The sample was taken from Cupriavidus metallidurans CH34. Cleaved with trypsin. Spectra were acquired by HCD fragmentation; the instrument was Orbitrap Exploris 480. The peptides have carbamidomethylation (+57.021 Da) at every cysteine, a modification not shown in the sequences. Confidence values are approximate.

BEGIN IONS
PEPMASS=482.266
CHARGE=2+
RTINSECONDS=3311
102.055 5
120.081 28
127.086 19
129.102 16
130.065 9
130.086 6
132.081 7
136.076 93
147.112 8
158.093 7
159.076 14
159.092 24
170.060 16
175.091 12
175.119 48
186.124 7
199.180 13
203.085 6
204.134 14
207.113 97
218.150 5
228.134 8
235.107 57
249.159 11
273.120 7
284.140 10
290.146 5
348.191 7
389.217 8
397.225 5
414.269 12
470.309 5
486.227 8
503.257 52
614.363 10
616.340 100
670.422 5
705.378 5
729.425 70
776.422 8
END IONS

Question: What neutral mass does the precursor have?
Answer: Computed: 962.517 Da. Method: (m/z − 1.00728) × 2.

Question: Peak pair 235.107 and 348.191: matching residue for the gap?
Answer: The gap equals 113.084 and corresponds to leucine or isoleucine (L/I), which has a residue mass of 113.084.

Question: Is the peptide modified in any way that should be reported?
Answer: No, there is none to report.

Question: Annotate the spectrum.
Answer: y1 at 175.12 | y2 at 290.15 | y3 at 389.22 | y4 at 503.26 | y5 at 616.34 | y6 at 729.43 | b2 at 235.11 | b3 at 348.19 | y1-NH3 at 158.09 | y2-NH3 at 273.12 | y4-NH3 at 486.23 | a2 at 207.11 | int LN at 228.13 | Y immonium at 136.08

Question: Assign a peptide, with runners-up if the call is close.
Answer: AYILNVDR
Reliability: 99%
Other contenders: none

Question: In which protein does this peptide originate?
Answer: Transcription termination/antitermination protein NusA (nusA, Q1LLR5), residues 183 to 190.

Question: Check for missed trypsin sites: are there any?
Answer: No.

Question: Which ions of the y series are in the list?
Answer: y1, y2, y3, y4, y5 and y6.